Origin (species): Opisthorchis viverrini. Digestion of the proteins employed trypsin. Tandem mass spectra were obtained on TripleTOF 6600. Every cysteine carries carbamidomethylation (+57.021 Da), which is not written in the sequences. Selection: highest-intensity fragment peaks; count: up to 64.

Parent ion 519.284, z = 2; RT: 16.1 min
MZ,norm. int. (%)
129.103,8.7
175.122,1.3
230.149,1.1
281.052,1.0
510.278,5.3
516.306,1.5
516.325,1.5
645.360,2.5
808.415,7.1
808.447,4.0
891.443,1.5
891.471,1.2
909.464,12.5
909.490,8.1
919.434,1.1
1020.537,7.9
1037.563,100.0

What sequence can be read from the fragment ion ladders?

For precursor m/z 519.284 and charge 2+: neutral mass 1036.553 Da.

Beginning at water plus a proton (19.018), read the y ions from the C-terminus:
y1 175.122: +156.104 = R
y ion 516.306: +341.184 = a gap, left open
y ion 645.360: +129.054 = E
y ion 808.415: +163.055 = Y
y ion 909.464: +101.049 = T
What remains between the final y ion and the whole peptide (MH+)? 128.10 = K

The steps fix KTYE[gap 341.184]R, where a mass stands for residues that they leave open.

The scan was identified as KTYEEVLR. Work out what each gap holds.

341.184 = EVL (calculated 341.195)
Total: 1036.555 Da calculated, 1036.553 Da from the precursor.

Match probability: 0.99
Fragment annotation:
  175.122 y1
  230.149 b2
  510.278 precursor-18^2
  516.306 y4
  645.360 y5
  808.415 y6
  891.471 y7-18
  909.464 y7
  1037.563 precursor